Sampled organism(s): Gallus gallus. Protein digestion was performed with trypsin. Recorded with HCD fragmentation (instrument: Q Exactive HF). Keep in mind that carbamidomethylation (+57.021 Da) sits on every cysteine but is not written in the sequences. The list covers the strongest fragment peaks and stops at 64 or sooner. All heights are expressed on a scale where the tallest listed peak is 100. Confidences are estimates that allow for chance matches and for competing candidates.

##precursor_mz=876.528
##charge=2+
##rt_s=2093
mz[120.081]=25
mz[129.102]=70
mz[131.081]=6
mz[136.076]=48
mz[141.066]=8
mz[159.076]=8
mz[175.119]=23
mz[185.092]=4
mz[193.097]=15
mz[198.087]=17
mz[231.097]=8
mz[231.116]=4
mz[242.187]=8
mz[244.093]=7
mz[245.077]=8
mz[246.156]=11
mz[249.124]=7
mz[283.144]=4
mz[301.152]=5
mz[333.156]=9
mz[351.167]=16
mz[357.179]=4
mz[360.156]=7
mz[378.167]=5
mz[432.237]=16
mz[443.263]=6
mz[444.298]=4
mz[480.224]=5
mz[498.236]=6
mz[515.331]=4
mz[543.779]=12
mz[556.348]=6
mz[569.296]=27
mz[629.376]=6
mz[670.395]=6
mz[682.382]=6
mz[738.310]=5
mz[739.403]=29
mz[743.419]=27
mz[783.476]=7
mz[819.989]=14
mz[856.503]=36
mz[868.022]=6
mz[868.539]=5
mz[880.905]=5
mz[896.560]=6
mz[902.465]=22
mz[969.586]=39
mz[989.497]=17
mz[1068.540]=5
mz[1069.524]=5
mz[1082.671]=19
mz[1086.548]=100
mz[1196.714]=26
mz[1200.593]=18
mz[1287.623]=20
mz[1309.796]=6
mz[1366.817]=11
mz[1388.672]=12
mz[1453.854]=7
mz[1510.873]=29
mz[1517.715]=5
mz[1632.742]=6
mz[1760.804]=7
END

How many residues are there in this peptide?
The peptide has 17 residues.

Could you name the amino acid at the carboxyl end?
Residue: arginine (R).

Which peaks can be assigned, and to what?
175.119 y1 +R
444.298 y4 +GIV
515.331 y5 +A
629.376 y6 +N
743.419 y7 +N
856.503 y8 +I
969.586 y9 +L
1082.671 y10 +L
1196.714 y11 +N
1309.796 y12 +L
1366.817 y13 +G
1453.854 y14 +S
1510.873 y15 +G
819.989 y16 2+ +K
242.187 b2 +LK
443.263 b5 +GSG
556.348 b6 +L
670.395 b7 +N
783.476 b8 +L
896.560 b9 +L
868.022 precursor-NH3 2+

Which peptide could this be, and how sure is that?
LKGSGLNLLINNAGIVR
Confidence in the match: 99%